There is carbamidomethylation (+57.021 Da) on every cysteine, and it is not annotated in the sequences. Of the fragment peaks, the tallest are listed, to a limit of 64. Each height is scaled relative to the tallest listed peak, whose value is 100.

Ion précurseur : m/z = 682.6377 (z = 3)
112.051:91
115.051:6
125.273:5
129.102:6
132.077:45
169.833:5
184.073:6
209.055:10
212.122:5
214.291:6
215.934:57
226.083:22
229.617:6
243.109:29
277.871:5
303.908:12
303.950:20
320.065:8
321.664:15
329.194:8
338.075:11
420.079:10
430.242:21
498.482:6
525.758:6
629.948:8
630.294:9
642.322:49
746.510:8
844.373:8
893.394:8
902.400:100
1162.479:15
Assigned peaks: y3 +PGR at 329.194, y4 +T at 430.242, y6 +PD at 642.322, y6^2 at 321.664, y8 +SD at 844.373, y17^2 at 902.400, b2 +NQ at 243.109, y17-H2O^2 at 893.394, b2-NH3 at 226.083
Match: NQPSRPSSCSTSDPDTPGR (90%)
Modifications: only the fixed ones
Precursor mass error: +2.2 ppm
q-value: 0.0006
Protein match: Protein Shroom3 (Shroom3, Q9QXN0)
Measured neutral mass: 2044.891 Da
Stretches of unproven order: N1-Q2, P3-T11, S12-D13, P14-D15, P17-R19

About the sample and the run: Material from Mus musculus was analysed. Sample details: genotype: wild type; health: healthy. The digest was prepared with trypsin. Instrument used: Q Exactive HF-X. Fragmentation used: HCD.